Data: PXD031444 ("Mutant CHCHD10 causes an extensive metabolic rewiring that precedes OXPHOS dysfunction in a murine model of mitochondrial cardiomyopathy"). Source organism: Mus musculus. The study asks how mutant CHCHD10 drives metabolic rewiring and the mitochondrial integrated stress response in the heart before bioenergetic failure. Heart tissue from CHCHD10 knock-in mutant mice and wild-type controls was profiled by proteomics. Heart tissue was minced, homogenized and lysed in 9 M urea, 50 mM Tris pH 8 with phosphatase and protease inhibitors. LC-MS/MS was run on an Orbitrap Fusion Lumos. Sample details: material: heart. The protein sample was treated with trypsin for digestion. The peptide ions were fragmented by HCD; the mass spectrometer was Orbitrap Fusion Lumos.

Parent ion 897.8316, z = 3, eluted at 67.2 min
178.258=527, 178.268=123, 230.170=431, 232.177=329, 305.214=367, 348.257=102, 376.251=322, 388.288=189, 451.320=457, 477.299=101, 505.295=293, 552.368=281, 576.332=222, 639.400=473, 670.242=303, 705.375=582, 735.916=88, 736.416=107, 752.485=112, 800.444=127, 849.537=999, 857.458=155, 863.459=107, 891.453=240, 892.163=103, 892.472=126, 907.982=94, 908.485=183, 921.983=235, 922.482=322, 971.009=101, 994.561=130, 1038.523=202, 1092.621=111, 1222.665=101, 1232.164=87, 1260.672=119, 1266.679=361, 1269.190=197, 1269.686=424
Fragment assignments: y1 +K[TMTpro] (451.320); y2 +T (552.368); y3 +S (639.400); y4 +L (752.485); y5 +P (849.537); y7 +NE (1092.621); b1 +[TMTpro]-A (376.251); b2 +E (505.295); b3 +A (576.332); b4 +E (705.375); b5 +W (891.453); b6 +F (1038.523); b7++ +K[TMTpro] (735.916); b8++ +E (800.444); b9++ +N (857.458); b10++ +E (921.983); a1 (348.257); a2 (477.299); a5 (863.459); parent-NH3+++ (892.163); whole tag (305.214); b7++ isotope (736.416); b10++ isotope (922.482)
ID: [TMTpro]-AEAEWFK[TMTpro]ENEPLSTK[TMTpro], 0.99
Mods: a TMTpro tag on the N-terminus, a TMTpro tag on K7 and a TMTpro tag on K15
Intensity explained: 61%
Backbone bonds with an ion: 14 of 14
Protein: Titin (Ttn, A2ASS6)
Protein positions: 14818-14832
Measured neutral mass: 2690.473 Da
Residues the ladder does not order: none